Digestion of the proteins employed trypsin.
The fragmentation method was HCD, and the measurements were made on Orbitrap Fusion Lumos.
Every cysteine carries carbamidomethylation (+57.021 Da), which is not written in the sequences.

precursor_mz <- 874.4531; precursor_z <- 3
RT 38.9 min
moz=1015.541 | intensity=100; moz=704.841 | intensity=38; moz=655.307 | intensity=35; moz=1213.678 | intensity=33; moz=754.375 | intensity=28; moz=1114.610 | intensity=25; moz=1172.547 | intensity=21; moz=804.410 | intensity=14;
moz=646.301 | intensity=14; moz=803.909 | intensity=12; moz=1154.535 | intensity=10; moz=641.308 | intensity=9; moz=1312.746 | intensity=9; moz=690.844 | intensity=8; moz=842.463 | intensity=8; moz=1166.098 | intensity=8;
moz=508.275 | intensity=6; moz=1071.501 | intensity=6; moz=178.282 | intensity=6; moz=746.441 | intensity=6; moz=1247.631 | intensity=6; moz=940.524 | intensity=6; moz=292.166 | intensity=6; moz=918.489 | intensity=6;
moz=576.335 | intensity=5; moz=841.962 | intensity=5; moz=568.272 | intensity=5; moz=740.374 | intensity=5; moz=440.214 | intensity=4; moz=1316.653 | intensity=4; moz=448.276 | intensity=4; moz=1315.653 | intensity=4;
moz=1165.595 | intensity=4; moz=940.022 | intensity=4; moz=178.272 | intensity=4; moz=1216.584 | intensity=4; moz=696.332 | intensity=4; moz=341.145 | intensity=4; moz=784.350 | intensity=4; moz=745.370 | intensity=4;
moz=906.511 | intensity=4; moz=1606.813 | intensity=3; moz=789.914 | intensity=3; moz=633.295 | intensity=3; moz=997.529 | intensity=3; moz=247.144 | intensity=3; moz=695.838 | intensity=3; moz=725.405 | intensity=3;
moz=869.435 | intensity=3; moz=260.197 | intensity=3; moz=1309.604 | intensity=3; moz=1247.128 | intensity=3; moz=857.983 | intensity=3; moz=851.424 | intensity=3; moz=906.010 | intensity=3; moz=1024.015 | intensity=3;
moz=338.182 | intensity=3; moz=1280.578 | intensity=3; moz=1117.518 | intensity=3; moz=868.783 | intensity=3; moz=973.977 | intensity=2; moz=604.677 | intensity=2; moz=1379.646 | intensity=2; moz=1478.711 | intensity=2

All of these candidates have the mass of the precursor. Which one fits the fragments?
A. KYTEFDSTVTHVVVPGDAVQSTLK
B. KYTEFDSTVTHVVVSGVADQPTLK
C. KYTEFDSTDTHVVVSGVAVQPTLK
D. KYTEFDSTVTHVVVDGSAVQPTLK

A, that is, KYTEFDSTVTHVVVPGDAVQSTLK.

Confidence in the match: almost certain, 99%
Annotation:
m/z 260.197: y2
m/z 292.166: b2
m/z 338.182: int VTH
m/z 341.145: int PGDA
m/z 440.214: int PGDAV
m/z 448.276: y4
m/z 508.275: y10++
m/z 568.272: int PGDAVQ
m/z 576.335: y5
m/z 646.301: b11-H2O++
m/z 655.307: b11++
m/z 695.838: b12-H2O++
m/z 696.332: b12-NH3++
m/z 704.841: b12++
m/z 725.405: y14++
m/z 745.370: b13-H2O++
m/z 746.441: y7
m/z 754.375: b13++
m/z 784.350: b6
m/z 803.909: b14++
m/z 804.410: b14++ isotope
m/z 868.783: precursor-NH3+++
m/z 918.489: y9
m/z 973.977: b18++
m/z 997.529: y10-H2O
m/z 1015.541: y10
m/z 1071.501: b9
m/z 1114.610: y11
m/z 1154.535: b10-H2O
m/z 1165.595: y22++
m/z 1166.098: y22++ isotope
m/z 1172.547: b10
m/z 1213.678: y12
m/z 1247.128: y23++
m/z 1247.631: y23++ isotope
m/z 1309.604: b11
m/z 1312.746: y13
m/z 1606.813: b14